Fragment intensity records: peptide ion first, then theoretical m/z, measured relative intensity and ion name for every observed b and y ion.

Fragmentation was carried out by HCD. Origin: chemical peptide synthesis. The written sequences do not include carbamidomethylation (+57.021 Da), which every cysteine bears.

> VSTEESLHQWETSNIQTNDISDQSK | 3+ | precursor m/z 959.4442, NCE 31
147.113 50 y(1)
187.108 110 b(2)
234.145 150 y(2)
362.203 170 y(3)
477.230 190 y(4)
546.241 40 b(5)
564.262 679 y(5)
568.265 60 y(10)^2+
663.802 140 b(11)^2+
677.346 310 y(6)
714.326 150 b(12)^2+
792.373 320 y(7)
814.863 50 b(14)^2+
871.405 230 b(15)^2+
883.416 160 b(8)
906.416 470 y(8)
1007.464 999 y(9)
1011.474 300 b(9)
1100.493 110 b(19)^2+
1135.523 549 y(10)
1197.553 200 b(10)
1248.607 200 y(11)
1326.596 390 b(11)
1362.650 90 y(12)
1427.644 40 b(12)
1628.719 50 b(14)

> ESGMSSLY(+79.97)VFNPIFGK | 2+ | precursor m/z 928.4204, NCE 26
147.113 30 y(1)
204.134 310 y(2)
217.082 20 b(2)
274.103 200 b(3)
351.203 470 y(3)
405.144 70 b(4)
464.287 20 y(4)
492.176 70 b(5)
561.340 939 y(5)
579.208 30 b(6)
639.320 80 y(10)^2+
675.382 380 y(6)
682.836 70 y(11)^2+
692.292 80 b(7)
726.352 60 y(12)^2+
791.872 20 y(13)^2+
820.383 30 y(14)^2+
822.451 460 y(7)
921.519 480 y(8)
935.322 110 b(8)
1034.390 120 b(9)
1164.549 999 y(9)
1181.458 60 b(10)
1277.633 340 y(10)
1295.501 120 b(11)
1364.665 519 y(11)
1451.697 370 y(12)

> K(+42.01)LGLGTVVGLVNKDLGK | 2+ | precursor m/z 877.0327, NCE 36
147.113 50 y(1)
204.134 190 y(2)
284.197 390 b(2)
317.218 180 y(3)
341.218 999 b(3)
432.245 170 y(4)
560.340 190 y(5)
674.383 350 y(6)
773.452 170 y(7)
943.557 480 y(9)
1042.625 320 y(10)
1141.694 90 y(11)
1299.763 330 y(13)
1469.869 190 y(15)

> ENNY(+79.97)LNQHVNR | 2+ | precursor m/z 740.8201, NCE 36
175.119 529 y(1)
244.093 190 b(2)
289.162 659 y(2)
358.136 110 b(3)
388.230 549 y(3)
525.289 719 y(4)
653.348 440 y(5)
676.299 170 y(10)^2+
767.391 999 y(6)
880.475 879 y(7)
1123.504 180 y(8)
1237.547 140 y(9)

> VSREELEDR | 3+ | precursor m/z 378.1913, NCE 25
175.119 40 y(1)
266.640 10 y(4)^2+
290.146 70 y(2)
301.151 10 b(5)^2+
419.188 130 y(3)
473.733 50 y(7)^2+
517.249 999 y(8)^2+
532.273 40 y(4)
601.294 50 b(5)
714.378 10 b(6)

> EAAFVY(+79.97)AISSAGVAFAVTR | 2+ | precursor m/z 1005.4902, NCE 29
175.119 40 y(1)
272.124 170 b(3)
276.167 70 y(2)
375.235 60 y(3)
419.193 160 b(4)
446.272 100 y(4)
593.341 80 y(5)
664.378 340 y(6)
761.291 90 b(6)
820.468 460 y(8)
832.328 200 b(7)
891.505 240 y(9)
945.412 160 b(8)
978.537 390 y(10)
1065.569 999 y(11)
1178.653 420 y(12)
1249.690 450 y(13)
1492.720 440 y(14)
1591.788 80 y(15)

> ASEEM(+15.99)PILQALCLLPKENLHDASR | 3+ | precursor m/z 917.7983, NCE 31
159.076 80 b(2)
175.119 90 y(1)
262.151 60 y(2)
288.119 80 b(3)
333.188 240 y(3)
417.162 230 b(4)
448.215 90 y(4)
535.273 20 y(9)^2+
564.197 120 b(5)
583.799 260 y(10)^2+
585.274 100 y(5)
640.341 50 y(11)^2+
696.883 20 y(12)^2+
698.358 50 y(6)
774.334 30 b(7)
776.899 70 y(13)^2+
812.401 120 y(7)
833.441 80 y(14)^2+
868.959 160 y(15)^2+
887.418 30 b(8)
932.989 180 y(16)^2+
941.444 160 y(8)
989.531 340 y(17)^2+
1046.073 80 y(18)^2+
1069.538 60 y(9)
1094.599 849 y(19)^2+
1166.591 999 y(10)
1168.117 40 y(20)^2+
1232.638 10 y(21)^2+
1245.622 20 b(22)^2+
1279.675 190 y(11)
1392.759 90 y(12)
1552.790 140 y(13)
1665.874 60 y(14)
1736.911 50 y(15)
1864.970 20 y(16)

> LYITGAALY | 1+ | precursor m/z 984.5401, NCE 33
182.081 53 y(1)
277.155 999 b(2)
295.165 255 y(2)
366.202 42 y(3)
390.239 181 b(3)
491.286 255 b(4)
548.308 74 b(5)
595.309 53 y(6)
619.345 414 b(6)
690.382 755 b(7)
803.466 74 b(8)

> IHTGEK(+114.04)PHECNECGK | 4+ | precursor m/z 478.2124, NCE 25
147.113 40 y(1)
182.586 10 y(3)^2+
204.134 150 y(2)
247.107 20 y(4)^2+
251.150 430 b(2)
269.635 60 b(5)^2+
304.129 10 y(5)^2+
338.842 10 b(8)^3+
352.198 90 b(3)
364.165 599 y(3)
377.483 10 y(9)^3+
384.144 20 y(6)^2+
390.704 190 b(6)^2+
409.219 40 b(4)
435.200 30 b(10)^3+
448.665 10 y(7)^2+
458.196 140 y(10)^3+
473.214 80 b(11)^3+
493.208 310 y(4)
507.759 40 b(8)^2+
516.228 110 b(12)^3+
517.195 80 y(8)^2+
520.217 60 y(12)^3+
538.262 160 b(5)
553.900 390 y(13)^3+
565.721 999 y(9)^2+
569.572 20 b(13)^3+
572.281 20 b(9)^2+
588.579 30 b(14)^3+
599.586 679 y(14)^3+
607.250 120 y(5)
652.296 120 b(10)^2+
686.790 60 y(10)^2+
709.318 190 b(11)^2+
751.312 30 y(11)^2+
767.281 40 y(6)
773.839 140 b(12)^2+
779.822 50 y(12)^2+
896.324 50 y(7)

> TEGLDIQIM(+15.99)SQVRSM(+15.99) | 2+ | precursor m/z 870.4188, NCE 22
166.053 250 y(1)
231.098 125 b(2)
253.085 250 y(2)
288.119 125 b(3)
401.203 250 b(4)
409.186 624 y(3)
508.255 375 y(4)
516.230 500 b(5)
629.314 375 b(6)
636.313 125 y(5)
723.345 624 y(6)
744.380 250 b(13)^2+
755.374 500 y(13)^2+
757.373 375 b(7)
787.896 250 b(14)^2+
983.465 749 y(8)
1017.492 250 b(9)
1111.523 999 y(9)
1224.608 250 y(10)
1331.651 250 b(12)
1339.634 375 y(11)

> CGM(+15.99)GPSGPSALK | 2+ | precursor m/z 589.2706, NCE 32
147.113 180 y(1)
218.059 240 b(2)
260.197 130 y(2)
331.234 70 y(3)
365.095 310 b(3)
378.716 70 y(8)^2+
407.227 10 y(9)^2+
418.266 20 y(4)
422.116 90 b(4)
480.745 100 y(10)^2+
509.255 10 y(11)^2+
515.319 150 y(5)
572.340 250 y(6)
606.201 10 b(6)
659.372 110 y(7)
756.425 529 y(8)
813.446 999 y(9)
918.344 30 b(10)
960.482 130 y(10)
1017.503 90 y(11)
1031.428 30 b(11)

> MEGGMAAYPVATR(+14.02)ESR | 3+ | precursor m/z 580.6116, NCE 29
261.090 120 b(2)
262.151 50 y(2)
318.112 30 b(3)
375.133 20 b(4)
465.262 60 y(8)^2+
546.793 80 y(9)^2+
582.312 170 y(10)^2+
617.831 290 y(11)^2+
683.351 100 y(12)^2+
711.862 110 y(13)^2+
740.372 999 y(14)^2+
804.894 290 y(15)^2+
929.516 20 y(8)

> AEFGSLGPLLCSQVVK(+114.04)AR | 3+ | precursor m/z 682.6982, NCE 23
175.119 40 y(1)
201.087 380 b(2)
246.156 50 y(2)
294.185 40 y(4)^2+
348.155 90 b(3)
405.177 40 b(4)
488.294 120 y(3)
492.209 50 b(5)
531.280 70 y(8)^2+
587.362 200 y(4)
587.822 50 y(9)^2+
605.293 140 b(6)
662.314 70 b(7)
686.431 100 y(5)
692.890 440 y(11)^2+
721.401 999 y(12)^2+
777.943 360 y(13)^2+
814.489 30 y(6)
821.459 250 y(14)^2+
849.970 599 y(15)^2+
872.451 50 b(9)
900.969 20 b(16)^2+
901.521 100 y(7)
923.504 759 y(16)^2+
985.535 40 b(10)
1061.552 100 y(8)
1360.657 20 b(13)

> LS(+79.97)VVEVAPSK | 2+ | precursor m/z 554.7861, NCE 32
147.113 130 y(1)
234.145 70 y(2)
281.090 110 b(2)
331.198 999 y(3)
365.211 50 y(7)^2+
380.158 20 b(3)
402.235 440 y(4)
501.303 300 y(5)
630.346 529 y(6)
729.414 539 y(7)
828.483 130 y(8)
995.481 60 y(9)